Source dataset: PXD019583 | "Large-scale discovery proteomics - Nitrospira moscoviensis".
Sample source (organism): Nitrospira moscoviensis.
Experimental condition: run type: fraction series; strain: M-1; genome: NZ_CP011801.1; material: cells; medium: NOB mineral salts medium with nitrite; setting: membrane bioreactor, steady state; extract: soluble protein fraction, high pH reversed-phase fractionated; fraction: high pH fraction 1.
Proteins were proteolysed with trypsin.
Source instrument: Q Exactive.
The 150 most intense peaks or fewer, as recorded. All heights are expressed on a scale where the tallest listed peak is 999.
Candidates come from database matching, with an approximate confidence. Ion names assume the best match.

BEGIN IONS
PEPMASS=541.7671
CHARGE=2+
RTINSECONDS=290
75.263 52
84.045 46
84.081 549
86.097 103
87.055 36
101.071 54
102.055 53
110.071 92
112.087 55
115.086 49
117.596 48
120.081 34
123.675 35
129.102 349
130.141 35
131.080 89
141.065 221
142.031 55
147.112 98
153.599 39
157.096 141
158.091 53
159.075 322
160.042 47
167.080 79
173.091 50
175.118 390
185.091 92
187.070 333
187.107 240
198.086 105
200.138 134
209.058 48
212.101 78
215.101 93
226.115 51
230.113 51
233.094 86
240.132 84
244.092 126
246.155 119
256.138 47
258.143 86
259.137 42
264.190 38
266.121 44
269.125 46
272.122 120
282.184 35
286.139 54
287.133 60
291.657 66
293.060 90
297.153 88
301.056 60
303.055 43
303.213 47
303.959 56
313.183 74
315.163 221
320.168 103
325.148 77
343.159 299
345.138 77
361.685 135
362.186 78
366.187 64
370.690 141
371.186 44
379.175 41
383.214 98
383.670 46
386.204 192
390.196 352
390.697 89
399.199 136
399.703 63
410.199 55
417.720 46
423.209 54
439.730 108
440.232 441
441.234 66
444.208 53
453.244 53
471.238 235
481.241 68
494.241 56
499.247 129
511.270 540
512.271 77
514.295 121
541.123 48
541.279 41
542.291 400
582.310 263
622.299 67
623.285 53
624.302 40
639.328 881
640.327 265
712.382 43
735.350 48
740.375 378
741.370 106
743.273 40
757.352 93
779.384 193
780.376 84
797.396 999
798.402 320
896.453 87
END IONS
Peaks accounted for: Imm-H = 110.071; Imm-R-NH3 = 112.087; internal-VG-CO = 129.102; internal-VG = 157.096; y1-NH3 = 158.091; a2 = 159.075; y1 = 175.118; b2 = 187.070; internal-DV-CO = 187.107; internal-TGA-H2O = 212.101; internal-DV = 215.101; internal-TGA = 230.113; y2 = 246.155; a3 = 258.143; internal-AGH = 266.121; internal-DVG = 272.122; b3 = 286.139; internal-GTGA = 287.133; y6(2+) = 291.657; a4 = 315.163; y7(2+) = 320.168; b4-H2O = 325.148; b4 = 343.159; y8-H2O(2+) = 361.685; y8-H2O(2+) M+1 = 362.186; y3-NH3 = 366.187; y8(2+) = 370.690; y3 = 383.214; y9-H2O(2+) = 390.196; y9-H2O(2+) M+1 = 390.697; y9(2+) = 399.199; y9(2+) M+1 = 399.703; y4-NH3 = 423.209; y10-H2O(2+) = 439.730; y4 = 440.232; y4 M+1 = 441.234; b5 = 444.208; y5-NH3 = 494.241; y5 = 511.270; y5 M+1 = 512.271; y6 = 582.310; y7-NH3 = 622.299; y7 = 639.328; y7 M+1 = 640.327; y8 = 740.375; y9-H2O = 779.384; y9-NH3 = 780.376; y9 = 797.396; y9 M+1 = 798.402
Sequence: ADVGTGAAGHAR (99%)
Precursor mass error: -6.3 ppm
Share of listed intensity explained: 64%
Backbone bonds with an ion: 10 of 11
Species: Nitrospira moscoviensis
Observed mass: 1081.520 Da